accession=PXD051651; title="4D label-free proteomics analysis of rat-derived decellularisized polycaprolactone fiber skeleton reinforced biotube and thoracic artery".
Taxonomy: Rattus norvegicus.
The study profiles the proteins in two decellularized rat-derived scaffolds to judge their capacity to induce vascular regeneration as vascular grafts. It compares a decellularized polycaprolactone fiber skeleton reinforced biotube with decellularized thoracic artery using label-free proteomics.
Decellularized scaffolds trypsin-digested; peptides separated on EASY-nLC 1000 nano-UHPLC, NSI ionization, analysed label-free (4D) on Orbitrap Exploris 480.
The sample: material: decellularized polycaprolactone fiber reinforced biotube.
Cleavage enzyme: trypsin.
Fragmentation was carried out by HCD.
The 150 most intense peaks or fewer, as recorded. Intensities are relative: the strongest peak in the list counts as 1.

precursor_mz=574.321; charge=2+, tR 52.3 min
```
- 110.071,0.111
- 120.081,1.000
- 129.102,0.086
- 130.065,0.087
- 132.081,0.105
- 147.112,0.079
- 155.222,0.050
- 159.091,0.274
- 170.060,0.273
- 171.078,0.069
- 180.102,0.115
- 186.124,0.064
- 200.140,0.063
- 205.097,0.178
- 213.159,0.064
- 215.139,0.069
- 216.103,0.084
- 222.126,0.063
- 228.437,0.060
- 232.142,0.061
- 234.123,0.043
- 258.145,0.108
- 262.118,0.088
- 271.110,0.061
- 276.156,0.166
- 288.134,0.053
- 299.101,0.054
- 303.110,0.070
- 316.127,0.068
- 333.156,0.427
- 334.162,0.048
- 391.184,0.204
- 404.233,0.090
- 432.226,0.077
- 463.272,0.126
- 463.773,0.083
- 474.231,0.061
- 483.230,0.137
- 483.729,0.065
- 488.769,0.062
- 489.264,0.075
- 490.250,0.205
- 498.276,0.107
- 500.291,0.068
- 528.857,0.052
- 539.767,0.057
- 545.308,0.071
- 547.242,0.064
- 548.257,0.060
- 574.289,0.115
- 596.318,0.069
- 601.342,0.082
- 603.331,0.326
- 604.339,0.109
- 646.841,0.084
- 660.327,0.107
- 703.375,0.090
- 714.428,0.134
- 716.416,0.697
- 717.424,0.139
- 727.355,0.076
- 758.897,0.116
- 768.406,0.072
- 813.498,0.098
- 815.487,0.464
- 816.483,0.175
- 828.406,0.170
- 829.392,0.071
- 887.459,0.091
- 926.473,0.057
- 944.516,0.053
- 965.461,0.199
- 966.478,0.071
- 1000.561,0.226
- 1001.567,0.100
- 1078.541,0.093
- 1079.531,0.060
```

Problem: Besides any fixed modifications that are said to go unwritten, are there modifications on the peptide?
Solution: Nope.

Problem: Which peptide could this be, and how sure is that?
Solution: FGQVLLVDEK 0.99

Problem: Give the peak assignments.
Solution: 120.081 is immonium F; 129.102 is y1-H2O; 147.112 is y1; 205.097 is b2; 213.159 is internal VL; 258.145 is y2-H2O; 276.156 is y2; 316.127 is b3-NH3; 333.156 is b3; 334.162 is b3 isotope; 391.184 is y3; 432.226 is b4; 463.272 is y8-H2O^2; 463.773 is y8-H2O^2 isotope; 490.250 is y4; 545.308 is b5; 603.331 is y5; 604.339 is y5 isotope; 716.416 is y6; 717.424 is y6 isotope; 815.487 is y7; 816.483 is y7 isotope; 1000.561 is y9; 1001.567 is y9 isotope

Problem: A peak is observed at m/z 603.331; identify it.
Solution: The signal at m/z 603.331 corresponds to y5, namely the last 5 residues (LVDEK), charge 1+.

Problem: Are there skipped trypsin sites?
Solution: No missed cleavages.

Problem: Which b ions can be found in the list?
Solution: b2, b3, b4 and b5.